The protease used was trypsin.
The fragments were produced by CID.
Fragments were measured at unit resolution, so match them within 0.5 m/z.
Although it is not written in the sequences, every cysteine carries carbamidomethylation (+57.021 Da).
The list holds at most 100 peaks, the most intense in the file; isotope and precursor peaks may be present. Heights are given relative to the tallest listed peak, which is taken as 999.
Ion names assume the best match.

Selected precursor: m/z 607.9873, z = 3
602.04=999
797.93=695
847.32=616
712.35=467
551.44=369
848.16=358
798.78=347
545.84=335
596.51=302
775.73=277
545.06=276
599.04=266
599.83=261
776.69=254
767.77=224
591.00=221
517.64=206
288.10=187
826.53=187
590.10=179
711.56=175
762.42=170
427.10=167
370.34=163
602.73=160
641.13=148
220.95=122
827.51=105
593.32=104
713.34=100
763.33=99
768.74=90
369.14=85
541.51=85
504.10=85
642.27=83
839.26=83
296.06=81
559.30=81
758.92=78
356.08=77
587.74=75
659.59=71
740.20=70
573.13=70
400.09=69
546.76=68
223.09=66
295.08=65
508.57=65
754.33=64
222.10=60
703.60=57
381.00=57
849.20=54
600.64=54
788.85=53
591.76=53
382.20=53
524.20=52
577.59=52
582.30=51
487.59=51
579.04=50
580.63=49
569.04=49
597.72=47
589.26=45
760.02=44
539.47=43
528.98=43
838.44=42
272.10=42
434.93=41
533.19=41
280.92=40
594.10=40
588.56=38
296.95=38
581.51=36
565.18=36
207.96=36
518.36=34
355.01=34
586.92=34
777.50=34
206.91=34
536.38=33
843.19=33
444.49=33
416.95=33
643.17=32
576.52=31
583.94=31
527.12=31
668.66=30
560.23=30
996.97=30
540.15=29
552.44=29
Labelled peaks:
y2 +LR	288.10
y4 +SE	504.10
y5 +H	641.13
y10^2+	599.04
y12^2+ +PE	712.35
y13^2+ +T	762.42
y14^2+ +A	797.93
y15^2+ +V	847.32
b7	754.33
b14^2+	767.77
prec-H2O^3+	602.04
Top candidate: KVATPEQAQEVHSELR
Certainty: 99%
Modified residues: none | Formula: C77H128N24O27 | Theoretical neutral mass: 1820.9381 Da | Precursor error: +1.1 ppm | Bond coverage: 9 of 15 | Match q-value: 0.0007 | Neutral mass: 1820.940 Da | Specificity: one end was not made by the enzyme | Stretches of unproven order: P5-E6, A8-V11, S13-E14, L15-R16